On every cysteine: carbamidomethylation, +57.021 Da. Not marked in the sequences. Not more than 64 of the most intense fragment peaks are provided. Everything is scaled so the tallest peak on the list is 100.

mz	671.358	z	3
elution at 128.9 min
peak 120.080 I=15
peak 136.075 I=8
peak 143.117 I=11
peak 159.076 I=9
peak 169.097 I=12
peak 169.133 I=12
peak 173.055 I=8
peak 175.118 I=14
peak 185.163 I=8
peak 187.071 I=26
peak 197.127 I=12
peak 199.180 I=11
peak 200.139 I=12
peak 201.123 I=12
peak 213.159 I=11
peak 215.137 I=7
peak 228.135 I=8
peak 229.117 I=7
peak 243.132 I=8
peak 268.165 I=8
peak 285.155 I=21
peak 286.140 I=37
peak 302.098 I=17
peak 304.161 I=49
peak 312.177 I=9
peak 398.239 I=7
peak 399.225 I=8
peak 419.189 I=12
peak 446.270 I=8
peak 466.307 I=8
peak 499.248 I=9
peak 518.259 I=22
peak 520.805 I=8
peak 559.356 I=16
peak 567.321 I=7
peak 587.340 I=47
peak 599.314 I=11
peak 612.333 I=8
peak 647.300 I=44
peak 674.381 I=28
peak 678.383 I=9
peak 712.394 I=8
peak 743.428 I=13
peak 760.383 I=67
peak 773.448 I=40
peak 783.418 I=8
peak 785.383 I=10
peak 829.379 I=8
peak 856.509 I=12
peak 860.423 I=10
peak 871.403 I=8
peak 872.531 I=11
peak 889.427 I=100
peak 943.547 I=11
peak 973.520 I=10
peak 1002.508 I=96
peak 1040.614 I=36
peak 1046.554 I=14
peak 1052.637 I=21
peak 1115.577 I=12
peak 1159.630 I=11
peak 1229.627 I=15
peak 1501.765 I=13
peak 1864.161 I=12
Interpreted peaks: 159.076 (a2), 173.055 (internal DG), 175.118 (y1), 185.163 (internal VL-28), 187.071 (b2), 200.139 (internal NI-28), 201.123 (internal EV-28), 213.159 (internal VL), 215.137 (internal LE-28), 228.135 (internal NI), 229.117 (internal EV), 243.132 (internal LE), 286.140 (b3), 304.161 (y2), 399.225 (b4), 419.189 (y3), 518.259 (y4), 647.300 (y5), 760.383 (y6), 783.418 (b8), 871.403 (y7-18), 889.427 (y7), 1002.508 (y8), 1115.577 (y9), 1229.627 (y10)
Shortlist:
1. GEVLLDGVNILELEVDER: 0.99
PTMs: none
Formula: C87H146N22O32
Theoretical neutral mass: 2011.0474 Da
Share of listed intensity explained: 53%
Backbone bonds with an ion: 13 of 17
Stretches of unproven order: G1-E2, L5-V8
Likely also present: GINIIIAGAGGAAHLPGMVASLTTLPVIGVPIETK, charge 5, m/z 671.19; its peaks: 285.155 (b3), 398.239 (b4), 587.340 (y5), 743.428 (y7), 856.509 (y8), 1052.637 (y10)

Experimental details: The sample material stems from Staphylococcus aureus. The enzyme used for digestion was trypsin. Analysis was carried out on Orbitrap Fusion Lumos.